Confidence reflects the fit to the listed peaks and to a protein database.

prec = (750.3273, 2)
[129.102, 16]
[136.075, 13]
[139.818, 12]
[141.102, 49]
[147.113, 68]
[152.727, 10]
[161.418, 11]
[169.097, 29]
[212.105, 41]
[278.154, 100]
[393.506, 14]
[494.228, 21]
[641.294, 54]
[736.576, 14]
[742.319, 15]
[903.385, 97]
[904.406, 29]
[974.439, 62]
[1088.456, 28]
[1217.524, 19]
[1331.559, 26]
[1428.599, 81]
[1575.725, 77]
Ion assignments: y(1) (147.113) | y(2) (278.154) | y(4) (494.228) | y(5) (641.294) | y(7) (903.385) | y(8) (974.439) | y(9) (1088.456) | y(10) (1217.524) | y(11) (1331.559) | y(12) (1428.599) | b(2) (169.097) | y(1)-H2O (129.102) | a(2) (141.102) | int(PN) (212.105)
Peptide candidates:
- APNENAN[Deamidated]FFTDMK - 95%
Theoretical neutral mass: 1498.6398 Da
Mass error: +0.1 ppm
Explained intensity: 78%
Backbone bonds with an ion: 10 of 12
Precursor neutral mass: 1498.640 Da
Order not fixed by the main ion series: N7-F8, T10-D11

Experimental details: Species in the dataset: Spodoptera frugiperda and Trichoplusia ni. Sample conditions: strain: High Five; material: cells; extract: tryptic peptides, high pH reversed-phase prefractionated; method: MaxQuant Andromeda peak list, HCD FTMS. Proteolysis: trypsin. Processing: isotope clusters collapsed and converted to charge 1; other peaks left as measured.